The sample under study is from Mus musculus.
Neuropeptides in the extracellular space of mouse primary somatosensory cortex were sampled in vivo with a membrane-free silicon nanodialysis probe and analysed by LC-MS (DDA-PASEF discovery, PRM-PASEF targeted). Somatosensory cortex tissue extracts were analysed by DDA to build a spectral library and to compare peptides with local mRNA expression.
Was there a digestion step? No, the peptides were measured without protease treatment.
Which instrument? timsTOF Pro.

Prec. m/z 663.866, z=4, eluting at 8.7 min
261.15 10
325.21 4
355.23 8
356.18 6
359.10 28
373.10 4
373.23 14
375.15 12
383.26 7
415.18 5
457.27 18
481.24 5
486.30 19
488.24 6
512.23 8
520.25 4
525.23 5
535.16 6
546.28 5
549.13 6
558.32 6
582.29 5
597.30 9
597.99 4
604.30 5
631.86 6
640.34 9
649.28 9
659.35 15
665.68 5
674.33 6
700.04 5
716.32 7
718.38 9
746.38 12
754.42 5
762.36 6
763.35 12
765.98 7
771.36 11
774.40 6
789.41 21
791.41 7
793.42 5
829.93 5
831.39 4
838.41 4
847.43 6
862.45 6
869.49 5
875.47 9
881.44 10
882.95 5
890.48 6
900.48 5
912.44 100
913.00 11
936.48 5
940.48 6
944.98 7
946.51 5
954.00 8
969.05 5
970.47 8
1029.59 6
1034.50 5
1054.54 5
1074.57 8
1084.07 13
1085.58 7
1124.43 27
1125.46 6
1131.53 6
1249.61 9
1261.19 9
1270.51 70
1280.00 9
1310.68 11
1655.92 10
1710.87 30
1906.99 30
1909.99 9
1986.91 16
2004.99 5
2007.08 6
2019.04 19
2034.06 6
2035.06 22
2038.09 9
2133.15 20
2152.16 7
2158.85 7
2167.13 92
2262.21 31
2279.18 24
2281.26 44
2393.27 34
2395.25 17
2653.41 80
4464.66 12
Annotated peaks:
m/z 261.15: y2
m/z 373.23: b3
m/z 457.27: y4
m/z 488.24: internal LPNY
m/z 558.32: y5
m/z 649.28: internal PNYHH
m/z 762.36: internal PNYHHL
m/z 789.41: y8
m/z 900.48: y9-NH3
m/z 1084.07: y19^2
m/z 1261.19: y22^2
m/z 1655.92: y15
m/z 2167.13: y19
m/z 2262.21: y20-H2O
m/z 2393.27: y21
Leading candidate: MKILPNYHHLKKTMKGSSTPVKN
Confidence in the match: fairly high
Modifications: none
Chemical formula: C118H198N34O31S2
Theoretical neutral mass: 2651.4404 Da
Intensity explained: 22%
Bonds covered: 9 of 22
Taxon: Mus musculus
Order not shown by the fragments: P5-H8, H9-K15, G16-S18, P20-V21, K22-N23